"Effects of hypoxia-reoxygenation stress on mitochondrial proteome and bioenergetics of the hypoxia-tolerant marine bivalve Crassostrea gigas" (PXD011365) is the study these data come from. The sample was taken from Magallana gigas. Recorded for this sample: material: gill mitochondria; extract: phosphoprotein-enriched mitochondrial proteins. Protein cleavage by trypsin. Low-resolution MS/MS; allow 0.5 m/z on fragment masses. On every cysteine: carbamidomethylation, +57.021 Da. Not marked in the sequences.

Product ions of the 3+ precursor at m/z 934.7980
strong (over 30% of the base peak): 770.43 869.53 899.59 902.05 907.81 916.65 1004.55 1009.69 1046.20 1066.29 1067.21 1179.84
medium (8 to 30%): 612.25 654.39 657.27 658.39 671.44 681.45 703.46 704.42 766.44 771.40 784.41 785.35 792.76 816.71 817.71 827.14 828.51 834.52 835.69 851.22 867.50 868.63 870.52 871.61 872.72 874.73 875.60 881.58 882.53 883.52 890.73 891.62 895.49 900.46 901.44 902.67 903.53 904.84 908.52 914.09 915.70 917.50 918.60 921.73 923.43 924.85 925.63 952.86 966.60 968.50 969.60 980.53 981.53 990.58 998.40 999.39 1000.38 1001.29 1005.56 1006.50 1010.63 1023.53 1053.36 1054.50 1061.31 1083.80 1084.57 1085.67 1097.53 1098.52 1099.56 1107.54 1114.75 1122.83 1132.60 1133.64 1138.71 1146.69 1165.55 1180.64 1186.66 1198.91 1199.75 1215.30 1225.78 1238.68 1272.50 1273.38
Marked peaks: 681.45 -> y6 | 1004.55 -> y9 +PLI | 1132.60 -> y10 +Q | 874.73 -> y15(2+) | 1009.69 -> y18(2+) +NGV | 1066.29 -> y19(2+) +L | 1122.83 -> y20(2+) +I | 1179.84 -> y21(2+) +N | 1215.30 -> y22(2+) +A | 671.44 -> b7 | 784.41 -> b8 +L | 1054.50 -> b11 +NGV | 835.69 -> b16(2+) | 899.59 -> b17(2+) +Q | 1061.31 -> b20(2+) +PLI | 1005.56 -> y9 iso1 | 1133.64 -> y10 iso1
Sequences that fit:
  AADDANILNGVYSHEVQPLIENGYAK selected as M+1 90%
Elemental formula: C123H189N33O42
Bond coverage: 9 of 25